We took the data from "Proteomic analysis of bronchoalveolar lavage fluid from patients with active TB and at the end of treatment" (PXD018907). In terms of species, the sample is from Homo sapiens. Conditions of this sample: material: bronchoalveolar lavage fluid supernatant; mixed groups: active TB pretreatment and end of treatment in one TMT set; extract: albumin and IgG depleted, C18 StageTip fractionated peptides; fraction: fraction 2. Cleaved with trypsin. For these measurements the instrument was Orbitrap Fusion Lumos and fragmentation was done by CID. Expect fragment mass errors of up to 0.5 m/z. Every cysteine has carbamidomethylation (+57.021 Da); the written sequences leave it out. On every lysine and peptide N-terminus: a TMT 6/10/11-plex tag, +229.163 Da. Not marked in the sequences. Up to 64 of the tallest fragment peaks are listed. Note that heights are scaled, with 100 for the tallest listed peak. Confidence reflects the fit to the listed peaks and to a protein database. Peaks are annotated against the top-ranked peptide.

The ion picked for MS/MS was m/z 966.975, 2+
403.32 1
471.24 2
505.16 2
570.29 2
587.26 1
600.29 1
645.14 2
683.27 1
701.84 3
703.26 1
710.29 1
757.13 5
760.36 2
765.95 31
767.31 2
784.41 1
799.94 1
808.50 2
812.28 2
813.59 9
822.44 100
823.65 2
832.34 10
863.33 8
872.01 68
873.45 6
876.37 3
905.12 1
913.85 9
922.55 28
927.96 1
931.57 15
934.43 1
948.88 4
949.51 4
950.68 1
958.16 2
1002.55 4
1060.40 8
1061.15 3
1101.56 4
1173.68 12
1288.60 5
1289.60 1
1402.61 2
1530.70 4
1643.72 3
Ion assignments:
y4 403.32
y7 +DNQ 760.36
y8 +L 873.45
y9 +E 1002.55
y10 +V 1101.56
b2 +CD 505.16
b4 +PT 703.26
b5 +E 832.34
b6 +V 931.57
b7 +E 1060.40
b8 +L 1173.68
b9 +D 1288.60
b10 +N 1402.61
b11 +Q 1530.70
b12 +I 1643.72
b9 isotope 1289.60
Rank 1: CDPTEVELDNQIVTA
Chance of being right: 99%
Modified residues: only the fixed ones
Elemental formula: C78[13C]4H134N19[15N]O31S
Cleavages seen: 10 of 14
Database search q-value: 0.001
Protein: Immunoglobulin J chain (JCHAIN, P01591)
Specificity: one end was not made by the enzyme